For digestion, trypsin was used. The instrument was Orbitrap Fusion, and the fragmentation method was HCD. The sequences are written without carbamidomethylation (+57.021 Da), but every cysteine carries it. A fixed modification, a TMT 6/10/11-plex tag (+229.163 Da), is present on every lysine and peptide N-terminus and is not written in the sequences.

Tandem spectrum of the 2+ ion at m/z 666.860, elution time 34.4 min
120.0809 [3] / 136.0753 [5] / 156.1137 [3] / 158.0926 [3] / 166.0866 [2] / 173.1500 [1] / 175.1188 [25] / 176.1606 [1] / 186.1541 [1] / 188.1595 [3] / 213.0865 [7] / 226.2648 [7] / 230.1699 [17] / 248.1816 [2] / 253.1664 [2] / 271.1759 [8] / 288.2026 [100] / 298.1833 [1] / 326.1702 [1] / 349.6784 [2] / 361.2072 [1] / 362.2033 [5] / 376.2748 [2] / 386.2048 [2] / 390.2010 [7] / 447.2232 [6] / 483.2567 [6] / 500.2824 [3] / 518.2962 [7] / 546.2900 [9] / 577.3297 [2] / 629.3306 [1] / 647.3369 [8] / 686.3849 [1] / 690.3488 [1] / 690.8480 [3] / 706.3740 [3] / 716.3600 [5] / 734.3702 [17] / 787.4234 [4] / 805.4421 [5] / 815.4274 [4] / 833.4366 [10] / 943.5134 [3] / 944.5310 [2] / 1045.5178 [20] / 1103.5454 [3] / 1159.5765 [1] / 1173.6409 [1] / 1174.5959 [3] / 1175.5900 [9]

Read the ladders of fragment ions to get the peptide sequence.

A neutral mass of 1331.705 Da follows from the precursor at m/z 666.860 with charge 2+.

y series (read from the C-terminus; start 19.018, water plus a proton):
y1 175.1188: +156.1010 = R
y2 288.2026: +113.0838 = L/I
y4 500.2824: +212.0798 = possibly D + P
y6 686.3849: +186.1025 = possibly S + V
y7 787.4234: +101.0385 = T
y? 943.5134: +156.0900 = possibly R, or G + V
Delta (MH+ - last y): 389.20 = C(+57.02) with the terminal +229.16

Take a proton (1.007) as the start and read the b series from the N-terminus:
b1 390.2010: +389.1937 = C(+57.02) with the terminal +229.16
b2 447.2232: +57.0222 = G
b3 546.2900: +99.0668 = V
b4 647.3369: +101.0469 = T
b5 734.3702: +87.0333 = S
b6 833.4366: +99.0664 = V
b8 1045.5178: +212.0812 = possibly D + P
(MH+ - H2O) less the final b ion: 269.18 = possibly L/I + R

So far the sequence reads CGVTSV[gap 212.0812]LR, with masses in place of the unread parts. L is written for L/I.

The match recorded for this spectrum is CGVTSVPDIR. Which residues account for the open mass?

PD weighs 212.080, for the gap of 212.0812.
Total: 1331.707 Da calculated, 1331.705 Da from the precursor.

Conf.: 99%
Peak annotations: 158.0926 -> y1-NH3 | 175.1188 -> y1 | 213.0865 -> int. PD | 230.1699 -> tag ion | 271.1759 -> y2-NH3 | 288.2026 -> y2 | 326.1702 -> int. PDI | 362.2033 -> a1 | 386.2048 -> y3-NH3 | 390.2010 -> b1 | 447.2232 -> b2 | 483.2567 -> y4-NH3 | 500.2824 -> y4 | 518.2962 -> a3 | 546.2900 -> b3 | 629.3306 -> b4-H2O | 647.3369 -> b4 | 686.3849 -> y6 | 706.3740 -> a5 | 716.3600 -> b5-H2O | 734.3702 -> b5 | 787.4234 -> y7 | 805.4421 -> a6 | 815.4274 -> b6-H2O | 833.4366 -> b6 | 943.5134 -> y9 | 1045.5178 -> b8